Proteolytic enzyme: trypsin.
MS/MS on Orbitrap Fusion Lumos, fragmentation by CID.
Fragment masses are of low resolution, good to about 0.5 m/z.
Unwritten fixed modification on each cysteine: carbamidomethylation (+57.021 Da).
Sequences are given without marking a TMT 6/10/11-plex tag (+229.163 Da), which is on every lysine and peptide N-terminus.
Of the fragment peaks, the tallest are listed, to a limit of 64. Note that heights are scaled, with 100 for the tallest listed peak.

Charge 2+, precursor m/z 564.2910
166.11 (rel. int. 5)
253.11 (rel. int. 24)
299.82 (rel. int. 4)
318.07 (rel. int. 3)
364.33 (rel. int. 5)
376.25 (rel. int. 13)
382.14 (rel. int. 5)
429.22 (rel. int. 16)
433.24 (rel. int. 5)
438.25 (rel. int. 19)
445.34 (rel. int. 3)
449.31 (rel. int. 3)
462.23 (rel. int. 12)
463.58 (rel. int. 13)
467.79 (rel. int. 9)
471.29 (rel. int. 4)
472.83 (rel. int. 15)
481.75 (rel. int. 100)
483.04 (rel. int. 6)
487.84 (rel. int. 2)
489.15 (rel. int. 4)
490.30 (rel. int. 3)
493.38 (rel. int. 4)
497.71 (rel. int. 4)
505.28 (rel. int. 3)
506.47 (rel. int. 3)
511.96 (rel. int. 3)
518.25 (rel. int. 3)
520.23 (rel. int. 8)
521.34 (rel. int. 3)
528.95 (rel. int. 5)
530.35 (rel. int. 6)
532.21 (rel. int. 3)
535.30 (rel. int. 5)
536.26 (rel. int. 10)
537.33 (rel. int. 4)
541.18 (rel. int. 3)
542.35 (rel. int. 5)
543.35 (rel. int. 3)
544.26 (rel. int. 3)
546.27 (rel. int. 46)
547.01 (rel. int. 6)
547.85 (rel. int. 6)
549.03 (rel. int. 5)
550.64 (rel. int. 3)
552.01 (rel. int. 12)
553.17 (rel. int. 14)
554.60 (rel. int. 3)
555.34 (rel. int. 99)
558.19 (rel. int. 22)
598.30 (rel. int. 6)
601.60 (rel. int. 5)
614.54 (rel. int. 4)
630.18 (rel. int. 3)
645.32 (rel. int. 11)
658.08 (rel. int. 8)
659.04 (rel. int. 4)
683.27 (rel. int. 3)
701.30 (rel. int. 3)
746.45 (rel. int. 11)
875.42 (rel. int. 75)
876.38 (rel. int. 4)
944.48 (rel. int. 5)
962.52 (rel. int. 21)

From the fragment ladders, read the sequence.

Neutral mass 1126.567 Da (precursor m/z 564.2910, 2+).

y series, read from the C-terminus, beginning at water plus a proton (19.018):
y1 166.11: +147.09 = F
y2 253.11: +87.00 = S
y3 382.14: +129.03 = E
y(n) 683.27: +301.13 = a gap, perhaps D + W
Delta (MH+ - last y): 444.30 = a gap, perhaps N + T, or Q + S, after taking off the terminal +229.16

From a start of one proton (1.007), the b ions read from the N-terminal end:
b2 445.34: +444.33 = a gap, perhaps N + T, or Q + S, after taking off the terminal +229.16
b3 558.19: +112.85 = L/I
b4 645.32: +87.13 = S
b5 746.45: +101.13 = T
b6 875.42: +128.97 = E
b7 962.52: +87.10 = S
Subtract the last b ion from the whole peptide (MH+, less water): 147.04 = F

From these steps alone: [444.33]LSTESF. Each L may be isoleucine.

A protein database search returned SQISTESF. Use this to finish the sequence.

The gap of 444.33 is [TMT6plex]-SQ, calculated 444.254.
Whole peptide: calculated 1126.571 Da, measured 1126.567.

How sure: very high, 99%
Fragment matches: [(166.11, "y1"), (253.11, "y2"), (382.14, "y3"), (445.34, "b2"), (530.35, "a3"), (555.34, "p-H2O(2+)"), (558.19, "b3"), (645.32, "b4"), (683.27, "y6"), (746.45, "b5"), (875.42, "b6"), (876.38, "b6 13C"), (944.48, "b7-H2O"), (962.52, "b7")]